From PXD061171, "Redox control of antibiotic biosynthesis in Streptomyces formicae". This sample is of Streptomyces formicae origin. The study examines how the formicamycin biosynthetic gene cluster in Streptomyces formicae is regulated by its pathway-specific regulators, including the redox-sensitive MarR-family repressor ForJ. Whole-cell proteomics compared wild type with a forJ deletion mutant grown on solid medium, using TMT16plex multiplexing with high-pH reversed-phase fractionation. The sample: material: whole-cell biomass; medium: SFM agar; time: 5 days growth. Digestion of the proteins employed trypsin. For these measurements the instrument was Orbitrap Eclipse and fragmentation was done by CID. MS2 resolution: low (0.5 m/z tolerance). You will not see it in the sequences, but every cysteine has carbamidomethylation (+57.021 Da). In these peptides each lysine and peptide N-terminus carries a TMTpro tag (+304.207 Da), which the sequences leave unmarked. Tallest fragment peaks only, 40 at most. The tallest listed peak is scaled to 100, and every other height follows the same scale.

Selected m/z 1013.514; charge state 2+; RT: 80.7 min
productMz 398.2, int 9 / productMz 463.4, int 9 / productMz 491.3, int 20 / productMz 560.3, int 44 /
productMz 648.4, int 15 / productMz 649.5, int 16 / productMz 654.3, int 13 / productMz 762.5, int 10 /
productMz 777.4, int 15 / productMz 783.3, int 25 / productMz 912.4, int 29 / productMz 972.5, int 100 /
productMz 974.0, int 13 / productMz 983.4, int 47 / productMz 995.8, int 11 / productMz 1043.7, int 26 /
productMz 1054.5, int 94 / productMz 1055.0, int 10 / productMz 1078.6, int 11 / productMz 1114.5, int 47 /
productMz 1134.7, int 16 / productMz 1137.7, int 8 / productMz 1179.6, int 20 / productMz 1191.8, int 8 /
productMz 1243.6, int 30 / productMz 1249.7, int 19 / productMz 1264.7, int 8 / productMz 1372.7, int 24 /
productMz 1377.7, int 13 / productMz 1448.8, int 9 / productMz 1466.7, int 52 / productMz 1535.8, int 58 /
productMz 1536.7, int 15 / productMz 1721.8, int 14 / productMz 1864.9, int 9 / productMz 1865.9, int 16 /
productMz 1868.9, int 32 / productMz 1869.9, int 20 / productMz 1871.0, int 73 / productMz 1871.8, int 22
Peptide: WYEEAAPLSDSLGAGR (prob. 99%)
Theoretical neutral mass: 2025.0128 Da; Intensity explained: 64%; Bond coverage: 8 of 15; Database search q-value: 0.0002; Protein match: Xylose isomerase-like TIM barrel domain-containing protein (KY5_2900, A0A291Q8N4); Position in protein: 240-255; Species: Streptomyces formicae; Order not shown by the fragments: P7-L8, S9-D10, S11-R16
Annotated peaks: a1+ (463.4); b1+ (491.3); y6+ (560.3); b2+ (654.3); y8+ (762.5); b3+ (783.3); b4+ (912.4); y10+ (972.5); b5+ (983.4); y11+ (1043.7); b6+ (1054.5); y12+ (1114.5); y13+ (1243.6); b8+ (1264.7); y14+ (1372.7); b10-H2O+ (1448.8); b10+ (1466.7); y15+ (1535.8); y15+ 13C (1536.7)